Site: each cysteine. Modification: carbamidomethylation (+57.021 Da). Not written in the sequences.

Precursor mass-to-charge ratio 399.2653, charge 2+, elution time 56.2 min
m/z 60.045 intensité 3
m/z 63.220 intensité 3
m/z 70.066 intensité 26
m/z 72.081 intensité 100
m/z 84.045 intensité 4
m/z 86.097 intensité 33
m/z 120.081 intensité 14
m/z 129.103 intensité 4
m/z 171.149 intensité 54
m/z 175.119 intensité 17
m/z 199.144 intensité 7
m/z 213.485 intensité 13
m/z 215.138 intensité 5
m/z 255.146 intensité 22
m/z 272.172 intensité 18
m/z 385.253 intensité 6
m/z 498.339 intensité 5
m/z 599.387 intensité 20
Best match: VVTLIPR
Match confidence: 0.99
Lower-ranked matches: none found
PTMs: none; Molecular formula: C37H68N10O9; Share of listed intensity explained: 88%; Bond coverage: 5 of 6; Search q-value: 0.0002; Order taken from the database: none
Assigned peaks: imm. P at 70.066, imm. V at 72.081, imm. L/I at 86.097, a(2)+ at 171.149, y(1)+ at 175.119, b(2)+ at 199.144, internal TL at 215.138, y(2)-NH3+ at 255.146, y(2)+ at 272.172, y(3)+ at 385.253, y(4)+ at 498.339, y(5)+ at 599.387

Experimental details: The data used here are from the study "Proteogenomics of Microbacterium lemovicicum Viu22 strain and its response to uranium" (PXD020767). The sample was sourced from Microbacterium sp. LEw-1055. Shotgun proteomics of the bacterium Microbacterium lemovicicum Viu22 exposed to 10 µM uranyl nitrate versus an untreated control, sampled at 30 min, 4 h and 24 h. Proteins were identified against a database derived from the strain's complete genome. Conditions of this sample: strain: Viu22. Peptides were generated by digestion with trypsin. What were the spectra measured on? Q Exactive HF.